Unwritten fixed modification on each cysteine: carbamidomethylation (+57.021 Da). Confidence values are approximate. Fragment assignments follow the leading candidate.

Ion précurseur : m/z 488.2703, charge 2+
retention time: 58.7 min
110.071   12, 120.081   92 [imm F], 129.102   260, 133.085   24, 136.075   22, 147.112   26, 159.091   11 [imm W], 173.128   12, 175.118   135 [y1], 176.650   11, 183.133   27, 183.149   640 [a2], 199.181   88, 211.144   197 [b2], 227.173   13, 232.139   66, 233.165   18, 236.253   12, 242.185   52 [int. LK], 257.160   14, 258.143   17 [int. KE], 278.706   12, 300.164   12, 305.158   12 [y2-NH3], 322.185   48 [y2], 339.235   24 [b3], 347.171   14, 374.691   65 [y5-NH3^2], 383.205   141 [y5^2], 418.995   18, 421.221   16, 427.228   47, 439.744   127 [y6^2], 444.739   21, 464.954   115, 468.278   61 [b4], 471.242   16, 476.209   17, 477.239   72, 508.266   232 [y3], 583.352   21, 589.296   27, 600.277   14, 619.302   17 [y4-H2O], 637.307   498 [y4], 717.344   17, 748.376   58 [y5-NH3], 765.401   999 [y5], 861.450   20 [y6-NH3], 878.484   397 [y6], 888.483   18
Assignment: PLKEWFR (0.90)
Modifications: none
Chemical formula: C48H70N12O10
Bond coverage: 6 of 6
Protein: Protein sel-1 homolog 3 (SEL1L3, Q68CR1)
Protein's organism: Homo sapiens
Order not shown by the fragments: none

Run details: The specimen is from Homo sapiens. Tandem mass spectra were obtained by HCD.